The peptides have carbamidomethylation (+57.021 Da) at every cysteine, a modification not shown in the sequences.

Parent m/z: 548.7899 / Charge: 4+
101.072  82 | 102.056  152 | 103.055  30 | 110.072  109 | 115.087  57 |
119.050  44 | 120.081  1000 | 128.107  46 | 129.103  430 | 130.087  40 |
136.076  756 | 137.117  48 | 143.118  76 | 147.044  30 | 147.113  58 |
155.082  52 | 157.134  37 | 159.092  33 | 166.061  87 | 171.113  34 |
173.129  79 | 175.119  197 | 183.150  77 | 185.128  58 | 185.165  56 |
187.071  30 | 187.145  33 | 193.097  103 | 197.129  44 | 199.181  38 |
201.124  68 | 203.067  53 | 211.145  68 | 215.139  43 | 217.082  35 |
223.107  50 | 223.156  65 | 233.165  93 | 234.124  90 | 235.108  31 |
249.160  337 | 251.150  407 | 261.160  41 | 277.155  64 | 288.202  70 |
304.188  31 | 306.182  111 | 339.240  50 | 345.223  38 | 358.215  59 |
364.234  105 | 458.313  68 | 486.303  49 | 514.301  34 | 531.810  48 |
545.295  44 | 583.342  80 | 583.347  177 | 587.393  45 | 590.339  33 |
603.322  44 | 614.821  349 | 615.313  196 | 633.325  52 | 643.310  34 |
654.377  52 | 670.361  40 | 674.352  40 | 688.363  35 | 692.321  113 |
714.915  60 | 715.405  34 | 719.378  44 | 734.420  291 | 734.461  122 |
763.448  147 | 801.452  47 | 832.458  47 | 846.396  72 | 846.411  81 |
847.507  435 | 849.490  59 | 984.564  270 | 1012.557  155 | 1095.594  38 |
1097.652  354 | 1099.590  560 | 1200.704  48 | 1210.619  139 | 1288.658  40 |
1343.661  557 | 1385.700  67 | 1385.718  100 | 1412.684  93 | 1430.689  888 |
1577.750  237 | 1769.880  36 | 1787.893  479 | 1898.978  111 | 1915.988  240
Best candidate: YIKPLFSDESYLELYRR
Estimated confidence: 98%
Mods: none
Calculated mass: 2191.1314 Da
Mass error: -0.4 ppm
Share of listed intensity explained: 54%
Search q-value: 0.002
Protein match: Exosome complex component 10 (EXOSC10, A0A8V0ZSG2)
Residues: 438-454
Measured neutral mass: 2191.130 Da
Residues whose order the peaks leave open: Y1-I2, P4-L5, L12-E13, L14-R16
Peak assignments: 102.056 (E immonium), 120.081 (F immonium), 136.076 (Y immonium), 175.119 (y1+), 183.150 (PL-CO internal), 203.067 (SD internal), 211.145 (PL internal), 217.082 (ES internal), 233.165 (LF-CO internal), 235.108 (FS internal), 249.160 (a2+), 261.160 (LF internal), 277.155 (b2+), 304.188 (y4++), 339.240 (IKP internal), 358.215 (PLF internal), 590.339 (y4-NH3+), 614.821 (y9++), 719.378 (y5-NH3+), 832.458 (b7-NH3+), 849.490 (b7+), 1012.557 (y7+), 1099.590 (y8+), 1210.619 (y9-H2O+), 1343.661 (b11+), 1412.684 (y11-H2O+), 1430.689 (y11+), 1577.750 (y12+), 1769.880 (y14-H2O+), 1787.893 (y14+), 1898.978 (y15-NH3+), 1915.988 (y15+)

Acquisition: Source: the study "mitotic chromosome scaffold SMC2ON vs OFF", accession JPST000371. Material from Gallus gallus was analysed. Sample details: material: mitotic chromosome scaffold; silac mix: SMC2 on versus SMC2 off. Proteins were digested with trypsin. MS/MS acquired on LTQ Orbitrap Velos.